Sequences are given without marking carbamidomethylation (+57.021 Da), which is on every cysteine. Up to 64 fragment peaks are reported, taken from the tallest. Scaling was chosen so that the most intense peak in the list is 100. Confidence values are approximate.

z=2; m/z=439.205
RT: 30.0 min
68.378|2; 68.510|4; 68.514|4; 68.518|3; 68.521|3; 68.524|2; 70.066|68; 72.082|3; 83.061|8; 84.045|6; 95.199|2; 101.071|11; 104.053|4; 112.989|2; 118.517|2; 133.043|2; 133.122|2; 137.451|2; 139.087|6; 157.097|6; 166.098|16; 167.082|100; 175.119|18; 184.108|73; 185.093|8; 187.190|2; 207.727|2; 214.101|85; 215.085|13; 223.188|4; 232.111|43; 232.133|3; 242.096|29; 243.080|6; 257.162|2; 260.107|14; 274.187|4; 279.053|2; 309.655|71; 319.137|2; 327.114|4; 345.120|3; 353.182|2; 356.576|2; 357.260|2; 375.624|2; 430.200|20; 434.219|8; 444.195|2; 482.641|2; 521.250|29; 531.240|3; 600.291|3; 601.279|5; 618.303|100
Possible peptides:
- QMPSCVR (almost certain, 98%)
Molecular formula: C34H60N12O11S2
Share of listed intensity explained: 69%
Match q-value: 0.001
Organism: Chlamydomonas reinhardtii
Fragment assignments:
68.378|2 none; 68.510|4 none; 68.514|4 none; 68.518|3 none; 68.521|3 none; 68.524|2 none; 70.066|68 immonium P; 72.082|3 immonium V; 83.061|8 none; 84.045|6 immonium Q-17; 95.199|2 none; 101.071|11 a1; 104.053|4 immonium M; 112.989|2 none; 118.517|2 none; 133.043|2 immonium C(cam); 133.122|2 none; 137.451|2 none; 139.087|6 none; 157.097|6 int(PS-28); 166.098|16 none; 167.082|100 int(PS-18); 175.119|18 y1; 184.108|73 none; 185.093|8 int(PS); 187.190|2 none; 207.727|2 none; 214.101|85 none; 215.085|13 none; 223.188|4 none; 232.111|43 a2; 232.133|3 none; 242.096|29 b2-18; 243.080|6 b2-17; 257.162|2 y2-17; 260.107|14 b2; 274.187|4 y2; 279.053|2 none; 309.655|71 y5^2+; 319.137|2 none; 327.114|4 int(PSC-18); 345.120|3 int(PSC); 353.182|2 none; 356.576|2 none; 357.260|2 none; 375.624|2 none; 430.200|20 precursor-18^2+; 434.219|8 y3; 444.195|2 b4; 482.641|2 none; 521.250|29 y4; 531.240|3 none; 600.291|3 y5-18; 601.279|5 y5-17; 618.303|100 y5

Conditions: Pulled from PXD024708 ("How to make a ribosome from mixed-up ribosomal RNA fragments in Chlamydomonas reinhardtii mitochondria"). This sample is of Chlamydomonas reinhardtii origin. The study characterises the mitochondrial ribosome of the green alga Chlamydomonas reinhardtii by biochemistry, cryo-EM, cryo-ET and amiRNA knockdowns. Mitoribosomes were isolated from purified mitochondria by sucrose density gradients, and gradient fractions were analysed by nanoLC-MS/MS to identify their protein composition. Only one run is deposited here. Proteolysis: trypsin. The data come from Q Exactive.